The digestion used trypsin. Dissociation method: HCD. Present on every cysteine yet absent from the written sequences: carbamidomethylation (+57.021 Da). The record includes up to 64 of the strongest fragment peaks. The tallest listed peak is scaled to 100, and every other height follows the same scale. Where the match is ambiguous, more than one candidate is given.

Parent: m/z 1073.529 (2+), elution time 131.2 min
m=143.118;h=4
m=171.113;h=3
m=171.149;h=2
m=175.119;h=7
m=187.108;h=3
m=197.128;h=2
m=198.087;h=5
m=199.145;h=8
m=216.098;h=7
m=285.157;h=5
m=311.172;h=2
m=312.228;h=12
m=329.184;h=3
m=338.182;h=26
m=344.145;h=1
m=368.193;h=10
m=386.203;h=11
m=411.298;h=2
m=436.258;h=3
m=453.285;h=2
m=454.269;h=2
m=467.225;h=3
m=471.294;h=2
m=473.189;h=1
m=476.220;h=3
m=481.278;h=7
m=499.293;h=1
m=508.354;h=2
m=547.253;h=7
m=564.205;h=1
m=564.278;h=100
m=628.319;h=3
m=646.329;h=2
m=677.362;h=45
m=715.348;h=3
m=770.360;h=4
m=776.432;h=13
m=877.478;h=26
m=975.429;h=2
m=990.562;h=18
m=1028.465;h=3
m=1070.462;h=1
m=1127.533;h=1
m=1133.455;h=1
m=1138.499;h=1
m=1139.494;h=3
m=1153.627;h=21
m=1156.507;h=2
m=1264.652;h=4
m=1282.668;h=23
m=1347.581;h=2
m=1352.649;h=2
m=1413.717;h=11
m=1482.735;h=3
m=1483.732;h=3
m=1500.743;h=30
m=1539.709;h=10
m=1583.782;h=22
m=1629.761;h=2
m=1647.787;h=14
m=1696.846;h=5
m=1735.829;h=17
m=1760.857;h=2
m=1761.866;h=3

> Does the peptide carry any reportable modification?
Yes, as follows: oxidation on M6.

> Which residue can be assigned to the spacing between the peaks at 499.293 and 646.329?
The spacing of 147.036 matches methionine (M) with oxidation, whose residue mass is 147.035.

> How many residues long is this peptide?
The peptide has 18 residues.

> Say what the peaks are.
175.119: y1; 338.182: y2; 467.225: y3; 564.278: y4; 677.362: y5; 776.432: y6; 877.478: y7; 990.562: y8; 1153.627: y9; 1282.668: y10; 1413.717: y11; 1500.743: y12; 1647.787: y13; 1760.857: y14; 171.113: b2; 285.157: b3; 386.203: b4; 499.293: b5; 646.329: b6; 1156.507: b10; 547.253: y4-NH3; 1264.652: y10-H2O; 1482.735: y12-H2O; 1583.782: y13-CH4SO; 1629.761: y13-H2O; 368.193: b4-H2O; 481.278: b5-H2O; 628.319: b6-H2O; 715.348: b7-H2O; 975.429: b9-H2O; 1138.499: b10-H2O; 143.118: a2; 471.294: a5; 198.087: internal NT-H2O; 216.098: internal NT; 311.172: internal INT-H2O; 329.184: internal INT; 476.220: internal NTLM[+15.9949]; 1483.732: y12-H2O M+1; 1761.866: y14 M+1

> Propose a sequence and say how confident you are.
1. GINTLM[+15.9949]SMEYLTVIPEYR | very high, 99%
Apparently also in the isolation window: VVLVPVPWEVTTSYGEGASR/2 at m/z 1073.56, with 199.145: b2; 312.228: b3; 411.298: b4; 1028.465: y10; 1127.533: y11; 1539.709: y14; 1735.829: y16